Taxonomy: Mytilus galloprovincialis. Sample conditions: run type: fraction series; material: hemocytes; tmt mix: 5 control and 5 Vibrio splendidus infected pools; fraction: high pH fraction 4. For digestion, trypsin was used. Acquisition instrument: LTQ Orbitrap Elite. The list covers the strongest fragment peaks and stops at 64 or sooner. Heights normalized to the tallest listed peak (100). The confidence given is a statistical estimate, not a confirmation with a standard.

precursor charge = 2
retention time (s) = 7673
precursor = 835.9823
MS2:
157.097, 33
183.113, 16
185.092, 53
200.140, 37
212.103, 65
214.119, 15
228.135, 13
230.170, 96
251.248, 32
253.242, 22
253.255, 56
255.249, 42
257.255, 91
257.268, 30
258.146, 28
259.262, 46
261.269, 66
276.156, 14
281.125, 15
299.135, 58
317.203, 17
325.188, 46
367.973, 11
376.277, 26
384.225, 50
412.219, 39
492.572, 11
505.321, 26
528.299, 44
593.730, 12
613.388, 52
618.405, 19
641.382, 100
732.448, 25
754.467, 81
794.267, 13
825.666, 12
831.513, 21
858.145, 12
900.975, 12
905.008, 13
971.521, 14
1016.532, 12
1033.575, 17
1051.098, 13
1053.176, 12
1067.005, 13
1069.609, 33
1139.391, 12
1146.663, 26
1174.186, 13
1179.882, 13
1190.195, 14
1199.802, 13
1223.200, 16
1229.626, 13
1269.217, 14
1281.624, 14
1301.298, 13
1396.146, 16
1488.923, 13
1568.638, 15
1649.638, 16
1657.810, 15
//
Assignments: 157.10 is a2 | 185.09 is b2 | 230.17 is whole tag | 281.13 is b3-H2O | 299.14 is b3 | 325.19 is internal PNI | 376.28 is y1 | 384.23 is a4 | 412.22 is b4 | 505.32 is y2 | 618.41 is y3 | 732.45 is y4 | 831.51 is y5 | 1033.58 is y7 | 1146.66 is y8
First choice: SPNIILSDVNIEK[+229.1629] (0.99)
Monoisotopic mass: 1669.9453 Da
Error: +2.8 ppm
Matched intensity: 30%
Backbone bonds with an ion: 10 of 12
Protein: aldehyde dehydrogenase (NAD(+)) (MGAL_10B044664, A0A8B6CHV9)
Observed mass: 1669.950 Da